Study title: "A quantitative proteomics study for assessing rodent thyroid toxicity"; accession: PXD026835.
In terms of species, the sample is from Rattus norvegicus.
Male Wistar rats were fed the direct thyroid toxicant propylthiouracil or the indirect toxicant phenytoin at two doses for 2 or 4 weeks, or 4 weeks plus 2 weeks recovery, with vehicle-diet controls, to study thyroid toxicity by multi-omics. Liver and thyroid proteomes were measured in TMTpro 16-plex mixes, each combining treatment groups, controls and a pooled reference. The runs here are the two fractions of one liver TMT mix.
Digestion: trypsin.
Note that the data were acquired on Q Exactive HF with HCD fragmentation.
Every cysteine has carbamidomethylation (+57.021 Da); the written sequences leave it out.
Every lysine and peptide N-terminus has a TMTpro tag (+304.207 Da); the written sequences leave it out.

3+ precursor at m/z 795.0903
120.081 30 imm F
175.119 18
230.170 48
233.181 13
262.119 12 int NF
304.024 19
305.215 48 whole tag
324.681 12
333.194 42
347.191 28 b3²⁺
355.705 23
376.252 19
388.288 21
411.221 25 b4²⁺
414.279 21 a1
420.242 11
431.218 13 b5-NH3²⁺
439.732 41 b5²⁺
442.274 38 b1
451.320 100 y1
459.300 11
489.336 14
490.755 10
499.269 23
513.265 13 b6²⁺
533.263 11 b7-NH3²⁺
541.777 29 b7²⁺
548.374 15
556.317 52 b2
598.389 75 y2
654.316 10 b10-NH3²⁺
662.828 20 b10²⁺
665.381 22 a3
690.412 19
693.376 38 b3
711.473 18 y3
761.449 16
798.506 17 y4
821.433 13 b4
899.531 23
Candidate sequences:
1. HNHQGFGAGNFNSLFK (high, 99%)
Modified residues: only the fixed ones
Chemical formula: C96[13C]14H161N27[15N]4O28
Calculated mass: 2382.2478 Da
Share of listed intensity explained: 65%
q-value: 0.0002
Measured neutral mass: 2382.249 Da